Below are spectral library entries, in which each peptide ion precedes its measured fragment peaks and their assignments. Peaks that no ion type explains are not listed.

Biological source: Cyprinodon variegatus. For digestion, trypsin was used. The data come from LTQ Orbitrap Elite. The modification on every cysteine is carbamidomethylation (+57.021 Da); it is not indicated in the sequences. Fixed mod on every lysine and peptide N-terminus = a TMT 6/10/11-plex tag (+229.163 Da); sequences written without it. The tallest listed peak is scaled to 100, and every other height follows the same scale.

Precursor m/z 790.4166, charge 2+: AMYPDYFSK
#1 104.053 (2) [imm. M]
#2 120.081 (2) [imm. F]
#3 136.076 (9) [imm. Y]
#4 230.170 (100) [intact tag]
#5 273.212 (24) [a1]
#6 301.208 (59) [b1]
#7 376.150 (14) [YPD internal]
#8 376.276 (19) [y1]
#9 404.253 (21) [a2]
#10 432.248 (53) [b2]
#11 463.308 (19) [y2]
#12 567.316 (21) [a3]
#13 595.311 (21) [b3]
#14 610.376 (11) [y3]
#15 773.439 (16) [y4]
#16 807.390 (22) [b5]
#17 888.462 (5) [y5]
#18 942.452 (3) [a6]
#19 970.450 (4) [b6]
#20 985.518 (22) [y6]
#21 1148.576 (3) [y7]
Confidence: high